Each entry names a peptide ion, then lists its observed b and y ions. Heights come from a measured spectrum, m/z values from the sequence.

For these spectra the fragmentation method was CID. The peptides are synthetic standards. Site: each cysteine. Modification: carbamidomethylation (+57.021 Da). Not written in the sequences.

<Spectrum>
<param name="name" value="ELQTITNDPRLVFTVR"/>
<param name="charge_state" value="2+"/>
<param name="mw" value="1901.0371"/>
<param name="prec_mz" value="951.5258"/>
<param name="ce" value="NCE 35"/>
<mz>472.240 494.309 522.303 585.324 621.372 686.372 734.456 766.433 814.936 830.462 887.005 915.442 987.610 1727.933</mz>
<abundance>2.0 37.0 3.0 4.0 2.0 2.0 4.0 1.0 2.0 1.0 6.0 10.0 100.0 2.0</abundance>
<annotation>"b4" "y8^2" "y4" "b5" "y5" "b6" "y6" "y13^2" "b14^2" "y14^2" "y15^2" "b8" "y8" "b15"</annotation>
</Spectrum>

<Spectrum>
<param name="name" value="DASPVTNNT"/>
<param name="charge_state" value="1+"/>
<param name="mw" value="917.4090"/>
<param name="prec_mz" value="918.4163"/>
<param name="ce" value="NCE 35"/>
<mz>449.199 470.225 571.272 645.320 685.315 732.352 799.358 803.389</mz>
<abundance>17.0 6.0 12.0 100.0 12.0 33.0 26.0 2.0</abundance>
<annotation>"y4" "b5" "b6" "y6" "b7" "y7" "b8" "y8"</annotation>
</Spectrum>

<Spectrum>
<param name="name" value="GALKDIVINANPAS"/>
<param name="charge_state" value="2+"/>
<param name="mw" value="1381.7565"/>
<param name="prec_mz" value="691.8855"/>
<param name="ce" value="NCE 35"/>
<mz>242.150 274.140 349.216 370.245 388.183 459.220 462.779 485.272 498.298 555.319 571.314 573.263 598.356 603.846 627.856 639.364 663.375 686.347 697.424 785.415 810.508 898.499 924.551 995.588 1013.526 1109.631 1141.621</mz>
<abundance>2.0 36.0 1.0 5.0 18.0 10.0 3.0 3.0 2.0 6.0 3.0 81.0 43.0 12.0 12.0 55.0 9.0 4.0 6.0 26.0 100.0 2.0 18.0 29.0 5.0 55.0 3.0</abundance>
<annotation>"b3" "y3" "b7^2" "b4" "y4" "y5" "b9^2" "b5" "b10^2" "b11^2" "y11^2" "y6" "b6" "b12^2" "y12^2" "b13^2" "y13^2" "y7" "b7" "y8" "b8" "y9" "b9" "b10" "y10" "b11" "y11"</annotation>
</Spectrum>

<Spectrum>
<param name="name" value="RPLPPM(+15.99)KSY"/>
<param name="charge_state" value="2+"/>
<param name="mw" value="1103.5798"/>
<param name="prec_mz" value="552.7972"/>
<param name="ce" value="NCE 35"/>
<mz>182.081 232.653 254.161 269.113 281.179 354.697 367.245 397.208 418.744 462.260 464.298 474.747 544.244 561.351 641.296 708.386 738.349 836.481 851.433 923.513 948.486</mz>
<abundance>4.0 2.0 15.0 11.0 2.0 3.0 36.0 9.0 14.0 58.0 5.0 1.0 100.0 1.0 2.0 34.0 28.0 19.0 6.0 1.0 2.0</abundance>
<annotation>"y1" "b4^2" "b2" "y2" "b5^2" "b6^2" "b3" "y3" "b7^2" "b8^2" "b4" "y8^2" "y4" "b5" "y5" "b6" "y6" "b7" "y7" "b8" "y8"</annotation>
</Spectrum>

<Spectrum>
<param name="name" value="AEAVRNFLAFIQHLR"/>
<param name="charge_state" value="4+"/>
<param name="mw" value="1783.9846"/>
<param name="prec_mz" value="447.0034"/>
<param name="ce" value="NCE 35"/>
<mz>201.087 333.706 394.706 407.240 425.262 472.274 499.301 499.937 505.297 528.976 553.320 571.990 572.835</mz>
<abundance>6.0 1.0 1.0 1.0 1.0 3.0 3.0 2.0 8.0 100.0 1.0 6.0 2.0</abundance>
<annotation>"b2" "y5^2" "b7^2" "y6^2" "y3" "y11^3" "y8^2" "b13^3" "y12^3" "y13^3" "y4" "y14^3" "y9^2"</annotation>
</Spectrum>

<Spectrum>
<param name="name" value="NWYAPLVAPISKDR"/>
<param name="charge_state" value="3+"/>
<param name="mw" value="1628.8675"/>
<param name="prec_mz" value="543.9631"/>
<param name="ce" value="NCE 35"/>
<mz>301.130 358.208 393.727 464.193 535.230 583.848 665.380 715.410 728.385 758.420 786.447</mz>
<abundance>9.0 3.0 2.0 3.0 3.0 18.0 100.0 5.0 1.0 2.0 1.0</abundance>
<annotation>"b2" "y6^2" "y7^2" "b3" "b4" "y11^2" "y12^2" "y6" "b13^2" "y13^2" "y7"</annotation>
</Spectrum>

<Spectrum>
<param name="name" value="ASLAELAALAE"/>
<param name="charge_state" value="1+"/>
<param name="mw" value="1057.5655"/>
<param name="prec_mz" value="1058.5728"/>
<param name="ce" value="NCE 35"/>
<mz>585.324 656.361 716.383 727.398 840.483 911.520 987.536</mz>
<abundance>9.0 9.0 2.0 35.0 100.0 94.0 1.0</abundance>
<annotation>"b6" "b7" "y7" "b8" "b9" "b10" "y10"</annotation>
</Spectrum>

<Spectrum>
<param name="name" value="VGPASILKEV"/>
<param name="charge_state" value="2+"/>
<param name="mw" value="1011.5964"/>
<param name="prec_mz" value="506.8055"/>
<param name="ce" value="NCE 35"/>
<mz>157.097 247.129 254.150 325.187 375.224 383.745 412.219 428.761 448.266 457.271 488.308 525.303 601.392 638.387 688.424 759.461 766.482 856.514 895.525 913.535</mz>
<abundance>1.0 3.0 1.0 6.0 19.0 3.0 4.0 100.0 37.0 17.0 22.0 4.0 7.0 10.0 16.0 2.0 16.0 4.0 13.0 5.0</abundance>
<annotation>"b2" "y2" "b3" "b4" "y3" "b8^2" "b5" "y8^2" "b9^2" "y9^2" "y4" "b6" "y5" "b7" "y6" "y7" "b8" "y8" "b9" "y9"</annotation>
</Spectrum>

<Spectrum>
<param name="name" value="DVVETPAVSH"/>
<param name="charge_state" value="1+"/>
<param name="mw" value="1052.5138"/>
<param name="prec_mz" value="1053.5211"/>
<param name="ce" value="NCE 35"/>
<mz>314.171 342.177 413.214 443.214 510.267 544.261 611.315 641.314 712.351 740.357 811.420 839.426 898.452 938.494</mz>
<abundance>1.0 5.0 3.0 4.0 100.0 18.0 42.0 2.0 24.0 17.0 64.0 15.0 35.0 24.0</abundance>
<annotation>"b3" "y3" "y4" "b4" "y5" "b5" "y6" "b6" "b7" "y7" "b8" "y8" "b9" "y9"</annotation>
</Spectrum>

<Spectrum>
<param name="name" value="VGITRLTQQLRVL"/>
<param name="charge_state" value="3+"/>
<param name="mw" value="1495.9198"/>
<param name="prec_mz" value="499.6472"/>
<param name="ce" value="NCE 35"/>
<mz>157.097 231.170 270.181 314.711 320.711 371.229 378.740 387.271 429.264 435.264 485.806 527.330 555.835 563.856 614.380 628.414 633.886 640.414 670.922 683.420 699.433 741.462 756.473 857.520 869.520</mz>
<abundance>3.0 3.0 5.0 4.0 2.0 7.0 6.0 16.0 10.0 8.0 100.0 2.0 6.0 10.0 38.0 23.0 14.0 13.0 75.0 28.0 100.0 4.0 9.0 2.0 3.0</abundance>
<annotation>"b2" "y2" "b3" "y5^2" "b6^2" "b4" "y6^2" "y3" "y7^2" "b8^2" "y8^2" "b5" "b10^2" "y9^2" "y10^2" "y5" "b11^2" "b6" "y11^2" "b12^2" "y12^2" "b7" "y6" "y7" "b8"</annotation>
</Spectrum>